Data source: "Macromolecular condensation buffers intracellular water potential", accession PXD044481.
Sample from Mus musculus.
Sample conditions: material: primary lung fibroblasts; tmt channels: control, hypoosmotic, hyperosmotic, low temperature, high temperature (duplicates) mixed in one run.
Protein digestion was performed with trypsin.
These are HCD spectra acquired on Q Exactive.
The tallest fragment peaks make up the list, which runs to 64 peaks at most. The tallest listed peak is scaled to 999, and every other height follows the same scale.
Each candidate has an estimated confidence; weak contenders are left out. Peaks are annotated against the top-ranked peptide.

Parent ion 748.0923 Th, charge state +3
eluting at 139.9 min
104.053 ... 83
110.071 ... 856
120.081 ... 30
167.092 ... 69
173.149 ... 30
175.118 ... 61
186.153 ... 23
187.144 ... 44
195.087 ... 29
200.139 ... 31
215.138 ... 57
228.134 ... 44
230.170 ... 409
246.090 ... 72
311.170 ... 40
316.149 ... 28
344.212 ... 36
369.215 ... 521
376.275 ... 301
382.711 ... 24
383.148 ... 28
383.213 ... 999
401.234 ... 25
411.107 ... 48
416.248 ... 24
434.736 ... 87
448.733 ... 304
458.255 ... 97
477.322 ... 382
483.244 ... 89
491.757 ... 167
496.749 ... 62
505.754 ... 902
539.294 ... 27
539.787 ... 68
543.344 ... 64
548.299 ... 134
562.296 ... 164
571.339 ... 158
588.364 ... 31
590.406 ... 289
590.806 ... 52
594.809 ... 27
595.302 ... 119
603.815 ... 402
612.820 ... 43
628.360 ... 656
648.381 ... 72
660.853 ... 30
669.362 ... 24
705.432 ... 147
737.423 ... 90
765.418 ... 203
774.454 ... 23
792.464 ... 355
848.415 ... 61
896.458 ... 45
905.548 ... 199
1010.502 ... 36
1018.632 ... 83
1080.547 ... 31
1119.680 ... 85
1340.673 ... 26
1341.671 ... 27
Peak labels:
- y1 +K(tmt), 376.275
- y2 +T, 477.322
- y3 +I, 590.406
- y4 +D, 705.432
- y5 +S, 792.464
- y6 +L, 905.548
- y7 +L, 1018.632
- y8 +T, 1119.680
- b1 +(tmt)-N, 344.212
- b2 +G, 401.234
- b3 +G, 458.255
- b4 +L, 571.339
- b5 +G, 628.360
- b6 +H, 765.418
- b6^2, 383.213
- b7 +M, 896.458
- b7^2, 448.733
- b8 +N, 1010.502
- b8^2, 505.754
- b9^2 +I, 562.296
- b10^2 +T, 612.820
- b11^2 +L, 669.362
- y5-H2O, 774.454
- b8-H2O^2, 496.749
- b10-H2O^2, 603.815
- b11-NH3^2, 660.853
- a4, 543.344
- a6, 737.423
- GH-CO internal, 167.092
- IT-CO internal, 187.144
- GH internal, 195.087
- NI-CO internal, 200.139
- IT internal, 215.138
- NI internal, 228.134
- MN internal, 246.090
- LSD internal, 316.149
- HMN internal, 383.148
- imm M, 104.053
- imm H, 110.071
- tag ion, 230.170
Call: (tmt)-NGGLGHMNITLLSDITK(tmt) - 0.99
Theoretical neutral mass: 2241.2557 Da
Error: -0.3 ppm
Intensity explained: 81%
Bond coverage: 16 of 16
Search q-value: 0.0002
Order taken from the database: none